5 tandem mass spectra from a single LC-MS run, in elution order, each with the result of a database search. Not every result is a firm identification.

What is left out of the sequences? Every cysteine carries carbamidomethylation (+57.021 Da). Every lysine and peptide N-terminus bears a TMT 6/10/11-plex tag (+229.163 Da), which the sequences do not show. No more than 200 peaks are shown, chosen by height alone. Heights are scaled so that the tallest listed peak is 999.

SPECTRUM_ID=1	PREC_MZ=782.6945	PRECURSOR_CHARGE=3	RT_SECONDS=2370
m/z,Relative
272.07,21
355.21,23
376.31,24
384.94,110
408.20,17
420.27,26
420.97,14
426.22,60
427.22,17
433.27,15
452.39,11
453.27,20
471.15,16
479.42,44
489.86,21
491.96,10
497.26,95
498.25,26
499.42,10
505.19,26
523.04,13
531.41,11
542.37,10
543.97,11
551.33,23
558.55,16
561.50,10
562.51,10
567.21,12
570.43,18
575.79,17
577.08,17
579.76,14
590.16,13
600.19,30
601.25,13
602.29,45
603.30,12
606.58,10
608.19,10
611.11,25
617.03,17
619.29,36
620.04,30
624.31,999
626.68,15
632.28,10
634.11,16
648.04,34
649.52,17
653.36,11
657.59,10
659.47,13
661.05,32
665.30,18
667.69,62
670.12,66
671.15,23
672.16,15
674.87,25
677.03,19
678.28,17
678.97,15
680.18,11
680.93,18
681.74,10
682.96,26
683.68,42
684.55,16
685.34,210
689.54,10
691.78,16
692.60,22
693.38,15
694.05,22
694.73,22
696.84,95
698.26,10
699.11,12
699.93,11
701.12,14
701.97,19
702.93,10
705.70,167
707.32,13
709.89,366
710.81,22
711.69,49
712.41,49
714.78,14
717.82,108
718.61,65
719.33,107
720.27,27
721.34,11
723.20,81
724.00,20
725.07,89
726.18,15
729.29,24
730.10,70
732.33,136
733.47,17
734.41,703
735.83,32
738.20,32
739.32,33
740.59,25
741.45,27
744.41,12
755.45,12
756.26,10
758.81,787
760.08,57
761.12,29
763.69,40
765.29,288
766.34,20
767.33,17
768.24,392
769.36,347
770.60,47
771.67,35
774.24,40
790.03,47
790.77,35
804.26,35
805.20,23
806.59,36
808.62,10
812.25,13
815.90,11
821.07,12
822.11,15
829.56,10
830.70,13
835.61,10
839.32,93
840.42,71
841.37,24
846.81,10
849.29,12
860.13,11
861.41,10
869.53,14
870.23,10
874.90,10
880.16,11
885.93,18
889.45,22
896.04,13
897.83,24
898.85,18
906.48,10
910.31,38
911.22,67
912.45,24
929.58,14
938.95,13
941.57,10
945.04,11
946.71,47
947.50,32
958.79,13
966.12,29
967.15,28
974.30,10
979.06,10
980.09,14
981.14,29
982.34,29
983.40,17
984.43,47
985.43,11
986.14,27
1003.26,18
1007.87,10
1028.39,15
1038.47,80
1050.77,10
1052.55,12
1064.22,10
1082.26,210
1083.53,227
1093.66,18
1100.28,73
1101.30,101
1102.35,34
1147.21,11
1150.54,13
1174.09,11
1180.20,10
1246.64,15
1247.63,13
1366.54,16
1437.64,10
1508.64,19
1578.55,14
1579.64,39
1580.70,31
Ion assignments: [(272.07, "y2"), (384.94, "y7++"), (600.19, "y5"), (601.25, "y5 13C"), (624.31, "y13++"), (705.70, "b13-H3PO4++"), (709.89, "b12-H2O++"), (723.20, "y15++"), (768.24, "y7"), (804.26, "b6-H3PO4"), (805.20, "b6-H3PO4 13C"), (839.32, "y8"), (910.31, "y9"), (1082.26, "b8-H2O"), (1100.28, "b8")]
Likeliest peptide: GPS(ph)PSS(ph)PTPPAAAAPAEQAPR (55%); GPS(ph)PS(ph)SPTPPAAAAPAEQAPR (30%); GPS(ph)PSSPT(ph)PPAAAAPAEQAPR (10%)
The fragments leave the site open.

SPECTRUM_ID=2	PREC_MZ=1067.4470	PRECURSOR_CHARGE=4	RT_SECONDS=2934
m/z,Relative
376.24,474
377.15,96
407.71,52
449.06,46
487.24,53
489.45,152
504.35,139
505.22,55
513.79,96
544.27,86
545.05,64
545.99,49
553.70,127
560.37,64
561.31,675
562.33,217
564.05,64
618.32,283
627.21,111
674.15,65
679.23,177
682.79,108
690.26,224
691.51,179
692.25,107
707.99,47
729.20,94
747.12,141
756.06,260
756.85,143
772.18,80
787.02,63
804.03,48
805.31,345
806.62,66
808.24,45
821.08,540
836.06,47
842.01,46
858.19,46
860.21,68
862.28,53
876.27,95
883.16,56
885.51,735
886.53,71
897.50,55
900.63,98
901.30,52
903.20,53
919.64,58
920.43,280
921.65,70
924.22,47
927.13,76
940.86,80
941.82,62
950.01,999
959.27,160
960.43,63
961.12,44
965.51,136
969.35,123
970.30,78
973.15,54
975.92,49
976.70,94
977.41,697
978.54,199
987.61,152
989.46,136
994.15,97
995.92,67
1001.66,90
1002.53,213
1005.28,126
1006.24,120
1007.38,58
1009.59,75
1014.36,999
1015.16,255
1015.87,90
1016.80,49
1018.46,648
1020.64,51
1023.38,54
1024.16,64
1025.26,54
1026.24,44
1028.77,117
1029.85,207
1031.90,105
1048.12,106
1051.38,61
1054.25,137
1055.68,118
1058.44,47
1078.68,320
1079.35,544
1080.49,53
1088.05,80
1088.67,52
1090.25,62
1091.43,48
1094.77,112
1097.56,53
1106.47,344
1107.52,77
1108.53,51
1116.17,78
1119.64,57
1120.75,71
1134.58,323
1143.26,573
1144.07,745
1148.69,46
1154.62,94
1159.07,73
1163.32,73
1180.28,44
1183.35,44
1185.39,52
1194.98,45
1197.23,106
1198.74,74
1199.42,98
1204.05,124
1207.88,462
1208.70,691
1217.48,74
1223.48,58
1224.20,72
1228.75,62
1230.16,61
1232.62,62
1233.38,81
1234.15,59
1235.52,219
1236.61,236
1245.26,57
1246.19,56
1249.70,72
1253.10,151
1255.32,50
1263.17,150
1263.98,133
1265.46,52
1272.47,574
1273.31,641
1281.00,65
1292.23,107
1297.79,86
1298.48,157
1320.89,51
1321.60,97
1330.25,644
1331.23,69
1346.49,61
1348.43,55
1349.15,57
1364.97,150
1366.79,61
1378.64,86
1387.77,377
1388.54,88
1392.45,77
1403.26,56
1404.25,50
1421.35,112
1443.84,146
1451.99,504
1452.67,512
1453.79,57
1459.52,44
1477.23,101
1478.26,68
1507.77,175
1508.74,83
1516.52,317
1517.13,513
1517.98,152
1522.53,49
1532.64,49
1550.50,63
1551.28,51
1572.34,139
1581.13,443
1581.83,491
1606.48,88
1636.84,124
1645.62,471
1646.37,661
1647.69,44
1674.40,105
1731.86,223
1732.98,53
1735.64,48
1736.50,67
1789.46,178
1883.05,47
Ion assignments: [(376.24, "y1"), (377.15, "y1 13C"), (489.45, "y7++ or b4-H2O++"), (504.35, "y2"), (505.22, "y2 13C"), (513.79, "b5-H3PO4++"), (544.27, "y3-NH3"), (561.31, "y3"), (562.33, "y3 13C"), (618.32, "y9++ or b6-H2O++"), (627.21, "b6++"), (682.79, "y10++ or b7-H2O++"), (690.26, "y4"), (772.18, "b9-H3PO4++"), (805.31, "y5"), (821.08, "b9++"), (885.51, "b10++"), (897.50, "b4-H3PO4"), (920.43, "y6"), (950.01, "b11++"), (965.51, "b12-H3PO4++"), (977.41, "y7"), (1014.36, "b12++"), (1029.85, "b13-H3PO4++"), (1079.35, "b13++"), (1094.77, "b14-H3PO4++"), (1106.47, "y8"), (1134.58, "b14-H2O++"), (1143.26, "b14++"), (1159.07, "b15-H3PO4++"), (1207.88, "b15++"), (1217.48, "y9-H2O"), (1223.48, "b16-H3PO4++"), (1235.52, "y9"), (1236.61, "b6-NH3"), (1272.47, "b16++"), (1281.00, "b17-H3PO4++"), (1330.25, "b17++"), (1378.64, "y21++ or b18-H2O++"), (1387.77, "b18++"), (1403.26, "b19-H3PO4++"), (1451.99, "b19++"), (1507.77, "y23++ or b20-H2O++"), (1516.52, "b20++"), (1572.34, "y24++ or b21-H2O++"), (1581.13, "b21++"), (1636.84, "y25++ or b22-H2O++"), (1645.62, "b22++"), (1674.40, "b23++"), (1731.86, "b24++"), (1789.46, "b25++")]
Likeliest peptide: NLKT(ph)EEEEEEEEEEEEDDEEEEGDDEGQK (99%)

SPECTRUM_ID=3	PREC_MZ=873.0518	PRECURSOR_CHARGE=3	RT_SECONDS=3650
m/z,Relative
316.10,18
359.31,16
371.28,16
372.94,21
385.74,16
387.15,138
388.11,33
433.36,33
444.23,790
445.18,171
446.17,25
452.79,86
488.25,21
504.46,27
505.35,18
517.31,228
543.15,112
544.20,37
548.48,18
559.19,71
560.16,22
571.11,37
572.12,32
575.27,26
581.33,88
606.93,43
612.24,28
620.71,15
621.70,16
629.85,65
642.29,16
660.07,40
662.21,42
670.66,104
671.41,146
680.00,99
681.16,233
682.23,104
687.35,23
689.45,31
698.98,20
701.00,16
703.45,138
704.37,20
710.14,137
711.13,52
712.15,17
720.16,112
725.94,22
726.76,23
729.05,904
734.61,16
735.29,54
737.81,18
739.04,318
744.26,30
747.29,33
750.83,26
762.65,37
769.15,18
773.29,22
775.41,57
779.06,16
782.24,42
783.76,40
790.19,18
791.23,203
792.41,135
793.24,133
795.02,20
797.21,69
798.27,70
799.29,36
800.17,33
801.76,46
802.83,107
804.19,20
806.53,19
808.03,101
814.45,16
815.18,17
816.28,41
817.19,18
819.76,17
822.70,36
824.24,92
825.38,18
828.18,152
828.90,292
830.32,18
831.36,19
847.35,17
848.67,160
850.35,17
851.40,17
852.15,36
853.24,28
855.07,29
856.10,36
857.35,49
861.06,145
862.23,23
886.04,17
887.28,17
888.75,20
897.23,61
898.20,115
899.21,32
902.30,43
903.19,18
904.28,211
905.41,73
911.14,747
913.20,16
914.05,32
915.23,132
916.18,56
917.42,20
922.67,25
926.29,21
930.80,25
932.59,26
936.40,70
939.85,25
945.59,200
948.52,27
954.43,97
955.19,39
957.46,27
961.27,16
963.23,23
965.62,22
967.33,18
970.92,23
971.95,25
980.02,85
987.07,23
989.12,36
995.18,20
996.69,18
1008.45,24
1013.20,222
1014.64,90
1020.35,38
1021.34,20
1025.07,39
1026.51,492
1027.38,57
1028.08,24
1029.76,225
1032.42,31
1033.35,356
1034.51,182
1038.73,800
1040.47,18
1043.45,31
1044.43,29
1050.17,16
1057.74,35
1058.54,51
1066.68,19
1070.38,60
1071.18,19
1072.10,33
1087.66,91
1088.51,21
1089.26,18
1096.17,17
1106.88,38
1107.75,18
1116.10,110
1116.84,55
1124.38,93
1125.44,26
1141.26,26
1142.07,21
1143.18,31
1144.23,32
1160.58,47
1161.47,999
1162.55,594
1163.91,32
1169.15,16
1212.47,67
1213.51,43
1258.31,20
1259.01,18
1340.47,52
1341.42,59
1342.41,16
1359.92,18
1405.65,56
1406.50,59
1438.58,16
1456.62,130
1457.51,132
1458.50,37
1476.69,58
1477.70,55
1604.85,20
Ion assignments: [(387.15, "y3"), (388.11, "y3 13C"), (444.23, "y4"), (445.18, "y4 13C"), (452.79, "b6++"), (488.25, "b2"), (517.31, "b7++"), (543.15, "y5"), (544.20, "y5 13C"), (575.27, "b3"), (581.33, "b8++"), (612.24, "y6-H3PO4"), (662.21, "b4"), (671.41, "y12-H2O++"), (680.00, "y13-H3PO4++ or y12++"), (703.45, "b10++"), (710.14, "y6"), (711.13, "y6 13C"), (729.05, "y13++"), (739.04, "b11++"), (791.23, "b5"), (797.21, "y7"), (802.83, "b12++"), (898.20, "y8"), (899.21, "y8 13C"), (904.28, "b6"), (905.41, "b6 13C"), (911.14, "b14++"), (915.23, "y9-H3PO4"), (916.18, "y9-H3PO4 13C"), (945.59, "b15-H2O++"), (954.43, "b15++"), (1013.20, "y9"), (1033.35, "b7"), (1034.51, "b7 13C"), (1038.73, "b17-H3PO4++"), (1043.45, "y10-H3PO4"), (1087.66, "b17++"), (1116.10, "b18++"), (1141.26, "y10"), (1142.07, "y10 13C"), (1161.47, "b8"), (1162.55, "b8 13C"), (1212.47, "y11"), (1213.51, "y11 13C"), (1405.65, "b10"), (1406.50, "b10 13C"), (1456.62, "y13"), (1457.51, "y13 13C"), (1476.69, "b11"), (1477.70, "b11 13C")]
Likeliest peptide: EESSELEQPFAQDTSS(ph)VGPDR (95%)

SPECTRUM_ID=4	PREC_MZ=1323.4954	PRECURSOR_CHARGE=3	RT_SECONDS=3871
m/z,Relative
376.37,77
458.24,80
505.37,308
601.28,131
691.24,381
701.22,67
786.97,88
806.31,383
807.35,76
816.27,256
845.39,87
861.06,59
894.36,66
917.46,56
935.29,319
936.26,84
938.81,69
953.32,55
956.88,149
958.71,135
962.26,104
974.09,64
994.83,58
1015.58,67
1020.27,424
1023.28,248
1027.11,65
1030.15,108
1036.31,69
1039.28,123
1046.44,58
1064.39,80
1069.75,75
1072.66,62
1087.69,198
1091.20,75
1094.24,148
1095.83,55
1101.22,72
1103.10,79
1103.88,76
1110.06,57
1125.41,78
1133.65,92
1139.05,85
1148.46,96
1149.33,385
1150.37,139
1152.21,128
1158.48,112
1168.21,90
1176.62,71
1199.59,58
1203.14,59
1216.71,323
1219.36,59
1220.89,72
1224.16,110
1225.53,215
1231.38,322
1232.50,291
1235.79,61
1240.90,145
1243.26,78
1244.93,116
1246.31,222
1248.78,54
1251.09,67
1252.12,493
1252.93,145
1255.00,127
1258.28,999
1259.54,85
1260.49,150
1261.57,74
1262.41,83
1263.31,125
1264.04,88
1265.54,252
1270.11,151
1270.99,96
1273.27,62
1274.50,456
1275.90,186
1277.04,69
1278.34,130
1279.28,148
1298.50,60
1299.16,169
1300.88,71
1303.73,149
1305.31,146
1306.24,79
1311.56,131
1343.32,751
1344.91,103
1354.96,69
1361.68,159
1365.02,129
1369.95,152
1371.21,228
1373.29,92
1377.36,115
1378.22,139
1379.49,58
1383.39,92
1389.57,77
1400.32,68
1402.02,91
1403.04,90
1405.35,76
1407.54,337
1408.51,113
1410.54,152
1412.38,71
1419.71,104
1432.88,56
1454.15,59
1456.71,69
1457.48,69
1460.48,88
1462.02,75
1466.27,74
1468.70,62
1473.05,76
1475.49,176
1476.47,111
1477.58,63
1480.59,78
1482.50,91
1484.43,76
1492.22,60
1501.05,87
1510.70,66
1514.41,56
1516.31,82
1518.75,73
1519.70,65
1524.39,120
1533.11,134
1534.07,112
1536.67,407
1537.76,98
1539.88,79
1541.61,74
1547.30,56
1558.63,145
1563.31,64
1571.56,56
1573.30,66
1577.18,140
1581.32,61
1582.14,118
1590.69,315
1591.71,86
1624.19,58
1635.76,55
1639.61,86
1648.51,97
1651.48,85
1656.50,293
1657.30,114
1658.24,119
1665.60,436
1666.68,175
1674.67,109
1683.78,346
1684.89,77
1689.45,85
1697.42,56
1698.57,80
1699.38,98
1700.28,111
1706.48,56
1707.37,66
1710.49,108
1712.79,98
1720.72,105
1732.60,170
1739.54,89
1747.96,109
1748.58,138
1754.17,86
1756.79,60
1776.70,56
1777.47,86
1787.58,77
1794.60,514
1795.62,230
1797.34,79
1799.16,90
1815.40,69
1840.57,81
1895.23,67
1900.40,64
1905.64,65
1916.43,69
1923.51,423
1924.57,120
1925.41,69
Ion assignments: [(458.24, "b2"), (505.37, "y2"), (691.24, "y4"), (701.22, "b4"), (806.31, "y5"), (807.35, "y5 13C"), (816.27, "b5"), (845.39, "y12-H3PO4++ or a6"), (935.29, "y6"), (936.26, "y6 13C"), (958.71, "y13++"), (962.26, "b14++"), (1020.27, "b7"), (1023.28, "y14++"), (1046.44, "y7-H2O"), (1064.39, "y7"), (1087.69, "y15++"), (1149.33, "b8"), (1150.37, "b8 13C"), (1152.21, "y16++"), (1216.71, "y17++"), (1231.38, "y8"), (1232.50, "y8 13C"), (1260.49, "b9-H2O"), (1261.57, "b9-H2O 13C"), (1262.41, "y9-H3PO4"), (1389.57, "b10-H2O"), (1407.54, "b10"), (1408.51, "b10 13C"), (1410.54, "y20++"), (1475.49, "y10"), (1476.47, "y10 13C"), (1533.11, "b23-H3PO4++"), (1536.67, "b11"), (1537.76, "b11 13C"), (1577.18, "y23++"), (1582.14, "b23++"), (1590.69, "b24-H3PO4++"), (1639.61, "b24++"), (1656.50, "y11"), (1665.60, "b12"), (1666.68, "b12 13C"), (1683.78, "b26-H3PO4++"), (1689.45, "y12-H3PO4"), (1732.60, "b26++"), (1747.96, "b27-H3PO4++"), (1776.70, "b13-H2O"), (1787.58, "y12"), (1794.60, "b13"), (1795.62, "b13 13C"), (1905.64, "b14-H2O")]
Likeliest peptide: LDNEDGFEEEEEEEEEMT(ph)DES(ph)EEDGEEK (99%)

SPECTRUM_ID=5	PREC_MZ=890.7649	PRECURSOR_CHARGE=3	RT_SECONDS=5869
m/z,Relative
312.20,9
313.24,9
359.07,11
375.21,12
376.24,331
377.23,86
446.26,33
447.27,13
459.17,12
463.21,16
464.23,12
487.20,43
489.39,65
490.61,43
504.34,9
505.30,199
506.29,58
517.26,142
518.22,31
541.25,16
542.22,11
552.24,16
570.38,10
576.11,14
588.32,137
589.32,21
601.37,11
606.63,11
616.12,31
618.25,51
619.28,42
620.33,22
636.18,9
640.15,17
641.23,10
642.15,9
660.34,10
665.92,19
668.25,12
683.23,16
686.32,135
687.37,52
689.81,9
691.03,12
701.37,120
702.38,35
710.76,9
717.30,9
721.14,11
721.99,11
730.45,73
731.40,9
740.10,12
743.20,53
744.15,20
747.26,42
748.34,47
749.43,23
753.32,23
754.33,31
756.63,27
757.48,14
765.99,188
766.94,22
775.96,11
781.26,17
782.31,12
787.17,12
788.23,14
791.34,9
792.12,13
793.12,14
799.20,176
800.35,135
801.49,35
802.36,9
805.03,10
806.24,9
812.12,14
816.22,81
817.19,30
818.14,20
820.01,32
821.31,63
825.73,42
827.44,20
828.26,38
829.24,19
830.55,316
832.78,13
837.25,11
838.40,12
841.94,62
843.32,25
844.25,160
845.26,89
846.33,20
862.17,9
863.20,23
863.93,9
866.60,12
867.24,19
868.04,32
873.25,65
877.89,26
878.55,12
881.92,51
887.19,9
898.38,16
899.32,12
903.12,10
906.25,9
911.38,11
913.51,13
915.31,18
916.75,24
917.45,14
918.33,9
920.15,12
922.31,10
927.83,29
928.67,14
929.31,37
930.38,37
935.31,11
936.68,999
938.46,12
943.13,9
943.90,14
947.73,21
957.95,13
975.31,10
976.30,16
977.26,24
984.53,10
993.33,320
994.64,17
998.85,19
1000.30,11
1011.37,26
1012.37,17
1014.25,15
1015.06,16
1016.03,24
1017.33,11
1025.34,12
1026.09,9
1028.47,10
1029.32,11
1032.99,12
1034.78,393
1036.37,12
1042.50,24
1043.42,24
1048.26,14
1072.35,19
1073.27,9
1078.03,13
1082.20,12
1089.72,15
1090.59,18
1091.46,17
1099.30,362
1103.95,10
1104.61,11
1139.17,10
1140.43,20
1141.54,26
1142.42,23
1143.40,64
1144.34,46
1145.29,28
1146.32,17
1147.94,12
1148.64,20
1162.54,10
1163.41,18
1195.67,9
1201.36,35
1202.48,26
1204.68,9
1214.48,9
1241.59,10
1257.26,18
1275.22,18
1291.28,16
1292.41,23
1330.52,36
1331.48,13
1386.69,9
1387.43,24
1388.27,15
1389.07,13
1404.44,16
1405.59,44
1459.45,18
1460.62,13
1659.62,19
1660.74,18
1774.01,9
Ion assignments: [(376.24, "y1"), (377.23, "y1 13C"), (446.26, "b2"), (447.27, "b2 13C"), (505.30, "y2"), (517.26, "b3"), (518.22, "b3 13C"), (588.32, "y3-H3PO4"), (589.32, "y3-H3PO4 13C"), (686.32, "y3"), (687.37, "y3 13C"), (701.37, "y4-H3PO4"), (702.38, "y4-H3PO4 13C"), (730.45, "b11++"), (765.99, "b12++"), (821.31, "b13-H2O++"), (830.55, "b13++"), (844.25, "b6"), (845.26, "b6 13C"), (877.89, "b14-H2O++"), (936.68, "b15++"), (993.33, "b16++"), (1034.78, "b17-H3PO4++"), (1099.30, "b18-H3PO4++"), (1330.52, "b10"), (1331.48, "b10 13C")]
Likeliest peptide: SEAPETPMEEEAELVLT(ph)EK (99%)

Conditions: Species: Homo sapiens. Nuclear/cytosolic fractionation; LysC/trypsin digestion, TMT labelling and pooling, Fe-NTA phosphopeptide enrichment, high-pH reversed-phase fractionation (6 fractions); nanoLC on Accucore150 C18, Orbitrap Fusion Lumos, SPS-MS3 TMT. Proteolysis: trypsin. The fragmentation method was CID, and the measurements were made on Orbitrap Fusion Lumos. Fragment tolerance: 0.5 m/z.